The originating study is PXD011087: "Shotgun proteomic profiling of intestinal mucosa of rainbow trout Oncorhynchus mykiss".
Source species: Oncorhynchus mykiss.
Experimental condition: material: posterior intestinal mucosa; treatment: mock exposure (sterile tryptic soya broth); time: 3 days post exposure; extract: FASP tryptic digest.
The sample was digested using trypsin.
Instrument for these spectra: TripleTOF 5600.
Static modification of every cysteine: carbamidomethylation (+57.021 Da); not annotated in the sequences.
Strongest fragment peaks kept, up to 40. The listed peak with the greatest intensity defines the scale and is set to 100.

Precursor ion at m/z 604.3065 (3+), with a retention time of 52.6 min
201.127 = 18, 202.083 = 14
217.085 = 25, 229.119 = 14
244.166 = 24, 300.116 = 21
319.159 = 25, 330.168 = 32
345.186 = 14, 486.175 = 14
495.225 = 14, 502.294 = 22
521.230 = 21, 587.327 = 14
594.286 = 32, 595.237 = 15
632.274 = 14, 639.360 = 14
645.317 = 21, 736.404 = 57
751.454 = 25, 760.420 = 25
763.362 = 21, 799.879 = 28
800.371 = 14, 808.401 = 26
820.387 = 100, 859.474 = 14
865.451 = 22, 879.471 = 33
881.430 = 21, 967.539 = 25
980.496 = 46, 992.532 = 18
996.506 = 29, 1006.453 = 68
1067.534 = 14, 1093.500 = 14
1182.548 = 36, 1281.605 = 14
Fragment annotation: 502.294 -> y4; 639.360 -> y5 +H; 736.404 -> y6 +P; 865.451 -> y7 +E; 996.506 -> y8 +M; 1067.534 -> y9 +A; 1182.548 -> y10 +D; 1281.605 -> y11 +V; 799.879 -> y14 2+ +TDT
Rank 1: LVTDTVDAMEPHDVIR (0.99)
Modified residues: none
Molecular formula: C77H127N21O27S
Intensity explained: 23%
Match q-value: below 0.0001
Neutral mass: 1809.898 Da